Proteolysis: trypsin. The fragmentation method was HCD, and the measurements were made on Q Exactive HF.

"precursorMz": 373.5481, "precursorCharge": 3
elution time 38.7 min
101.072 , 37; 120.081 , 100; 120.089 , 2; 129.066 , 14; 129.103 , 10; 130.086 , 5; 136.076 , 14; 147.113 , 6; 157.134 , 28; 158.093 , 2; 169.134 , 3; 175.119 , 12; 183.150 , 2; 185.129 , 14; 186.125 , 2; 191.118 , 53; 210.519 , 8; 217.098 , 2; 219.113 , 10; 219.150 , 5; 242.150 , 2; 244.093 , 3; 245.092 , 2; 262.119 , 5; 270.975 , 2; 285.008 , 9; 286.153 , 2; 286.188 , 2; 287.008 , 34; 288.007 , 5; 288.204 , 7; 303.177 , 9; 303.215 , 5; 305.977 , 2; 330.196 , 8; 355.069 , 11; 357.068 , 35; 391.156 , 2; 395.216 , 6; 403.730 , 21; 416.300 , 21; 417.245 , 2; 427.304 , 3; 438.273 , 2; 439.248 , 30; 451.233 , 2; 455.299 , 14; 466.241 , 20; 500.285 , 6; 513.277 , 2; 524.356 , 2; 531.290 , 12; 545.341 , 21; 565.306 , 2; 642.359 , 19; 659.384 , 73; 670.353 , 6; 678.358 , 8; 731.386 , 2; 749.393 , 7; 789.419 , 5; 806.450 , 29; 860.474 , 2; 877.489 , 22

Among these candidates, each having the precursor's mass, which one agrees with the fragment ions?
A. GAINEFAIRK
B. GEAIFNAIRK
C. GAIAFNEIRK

Option: C; peptide: GAIAFNEIRK.

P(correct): 0.99
Marked peaks: y1+ 147.113 | y2+ 303.215 | y3+ 416.300 | y4+ 545.341 | y5+ 659.384 | y5++ 330.196 | y6+ 806.450 | y6++ 403.730 | y7+ 877.489 | y7++ 439.248 | b2+ 129.066 | b3+ 242.150 | y1-H2O+ 129.103 | y1-NH3+ 130.086 | y2-NH3+ 286.188 | y5-NH3+ 642.359 | y6-NH3+ 789.419 | y6-NH3++ 395.216 | a2+ 101.072 | int AI-CO 157.134 | int AI 185.129 | int AF-CO 191.118 | int AF 219.113 | int NE 244.093 | int FN 262.119 | int NEIR 513.277 | Imm-F 120.081
Probable second peptide in the scan: KINVPVYGAR/3 at m/z 372.89, with y1+ 175.119 | y3+ 303.177 | b4+ 455.299 | y4+ 466.241 | y5+ 565.306